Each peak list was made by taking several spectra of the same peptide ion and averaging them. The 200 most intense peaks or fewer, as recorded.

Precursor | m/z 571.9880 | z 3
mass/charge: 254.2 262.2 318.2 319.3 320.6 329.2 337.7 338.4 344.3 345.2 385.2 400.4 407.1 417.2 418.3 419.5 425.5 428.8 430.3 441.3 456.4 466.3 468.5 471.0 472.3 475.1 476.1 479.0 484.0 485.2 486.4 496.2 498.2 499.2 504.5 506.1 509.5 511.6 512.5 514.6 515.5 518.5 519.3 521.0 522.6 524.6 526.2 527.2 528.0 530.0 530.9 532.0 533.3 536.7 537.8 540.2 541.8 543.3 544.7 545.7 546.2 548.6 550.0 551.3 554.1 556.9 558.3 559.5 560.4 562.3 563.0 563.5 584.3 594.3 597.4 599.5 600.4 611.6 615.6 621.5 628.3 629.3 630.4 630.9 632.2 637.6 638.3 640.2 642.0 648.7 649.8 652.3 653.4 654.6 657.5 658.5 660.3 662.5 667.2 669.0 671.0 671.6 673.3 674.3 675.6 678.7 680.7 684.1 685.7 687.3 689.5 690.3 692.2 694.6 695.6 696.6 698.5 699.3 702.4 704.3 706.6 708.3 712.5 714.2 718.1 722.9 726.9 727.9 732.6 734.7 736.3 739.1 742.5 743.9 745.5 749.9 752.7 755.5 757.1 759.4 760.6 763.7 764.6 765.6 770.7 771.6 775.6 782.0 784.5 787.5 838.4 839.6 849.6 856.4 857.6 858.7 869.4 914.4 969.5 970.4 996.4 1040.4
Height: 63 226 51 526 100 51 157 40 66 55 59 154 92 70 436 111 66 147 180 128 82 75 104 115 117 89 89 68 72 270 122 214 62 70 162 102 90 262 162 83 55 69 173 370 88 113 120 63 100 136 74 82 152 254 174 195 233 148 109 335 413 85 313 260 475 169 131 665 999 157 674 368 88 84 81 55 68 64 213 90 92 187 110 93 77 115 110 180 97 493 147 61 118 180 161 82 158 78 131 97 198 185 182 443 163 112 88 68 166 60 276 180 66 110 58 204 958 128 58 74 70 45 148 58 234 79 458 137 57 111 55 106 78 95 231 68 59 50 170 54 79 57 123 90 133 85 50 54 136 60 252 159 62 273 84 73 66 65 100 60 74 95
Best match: QVVETTVVLAQQVGSR - 0.99
Modified residues: none | Monoisotopic mass: 1712.9421 Da | Matched intensity: 22% | Species: Schizosaccharomyces pombe
Peak assignments:
262.2	y2
319.3	y3
418.3	y4
546.2	y5
674.3	y6
745.5	y7
694.6	y13++
743.9	y14++
856.4	b8
428.8	b8++
969.5	b9
521.0	b10++
648.7	b12++
698.5	b13++
726.9	b14++
770.7	b15++
857.6	b8 isotope
970.4	b9 isotope

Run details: organism=Schizosaccharomyces pombe. The spectra were recorded with CID fragmentation. Low-resolution MS/MS; allow 0.5 m/z on fragment masses.